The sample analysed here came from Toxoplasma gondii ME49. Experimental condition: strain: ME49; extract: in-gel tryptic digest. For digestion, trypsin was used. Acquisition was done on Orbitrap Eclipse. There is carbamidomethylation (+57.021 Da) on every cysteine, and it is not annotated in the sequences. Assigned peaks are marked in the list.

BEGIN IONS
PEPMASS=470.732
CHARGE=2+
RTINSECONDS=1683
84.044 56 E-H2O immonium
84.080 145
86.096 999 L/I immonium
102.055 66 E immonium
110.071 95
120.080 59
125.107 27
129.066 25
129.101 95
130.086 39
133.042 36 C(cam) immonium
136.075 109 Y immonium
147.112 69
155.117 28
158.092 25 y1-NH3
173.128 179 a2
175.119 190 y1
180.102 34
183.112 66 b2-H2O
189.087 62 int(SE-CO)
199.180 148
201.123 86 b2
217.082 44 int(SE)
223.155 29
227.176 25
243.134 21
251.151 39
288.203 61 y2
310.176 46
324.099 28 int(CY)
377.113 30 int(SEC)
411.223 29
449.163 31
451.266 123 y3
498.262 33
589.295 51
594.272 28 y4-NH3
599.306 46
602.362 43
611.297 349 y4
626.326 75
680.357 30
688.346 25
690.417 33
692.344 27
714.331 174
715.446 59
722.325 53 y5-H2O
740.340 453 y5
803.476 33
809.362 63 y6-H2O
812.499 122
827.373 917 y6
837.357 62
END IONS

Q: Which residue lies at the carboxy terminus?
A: Arginine (R)

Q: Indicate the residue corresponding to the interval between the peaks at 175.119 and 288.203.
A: The residue mass of leucine or isoleucine (L/I) is 113.084, which matches the gap of 113.084.

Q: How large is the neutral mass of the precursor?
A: 939.449 Da, the result of (m/z minus 1.00728) times 2.

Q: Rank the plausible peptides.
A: LSECYIR
P(correct): 0.99

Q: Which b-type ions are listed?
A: b2.